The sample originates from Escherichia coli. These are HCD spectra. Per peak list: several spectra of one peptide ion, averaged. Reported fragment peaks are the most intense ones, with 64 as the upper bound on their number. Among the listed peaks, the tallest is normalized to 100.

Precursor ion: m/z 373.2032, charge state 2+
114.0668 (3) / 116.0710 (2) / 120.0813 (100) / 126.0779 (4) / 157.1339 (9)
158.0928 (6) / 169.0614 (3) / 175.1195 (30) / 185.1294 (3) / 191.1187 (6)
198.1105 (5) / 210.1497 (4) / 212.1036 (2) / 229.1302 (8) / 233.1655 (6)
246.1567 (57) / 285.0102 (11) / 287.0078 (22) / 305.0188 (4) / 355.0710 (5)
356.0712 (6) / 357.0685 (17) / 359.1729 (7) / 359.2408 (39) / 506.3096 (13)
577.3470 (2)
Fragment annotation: 175.1195: y1, 246.1567: y2, 359.2408: y3, 506.3096: y4, 577.3470: y5, 169.0614: b2, 158.0928: y1-NH3, 229.1302: y2-NH3, 212.1036: a3, 157.1339: internal-IA-CO, 185.1294: internal-IA, 120.0813: immonium F
Rank 1: Q(-17.03)GAFIAR [almost certain, 99%]
Elemental formula: C34H52N10O9
Theoretical neutral mass: 744.3919 Da
Explained intensity: 72%
Bond coverage: 5 of 6
Order taken from the database: Q1-G2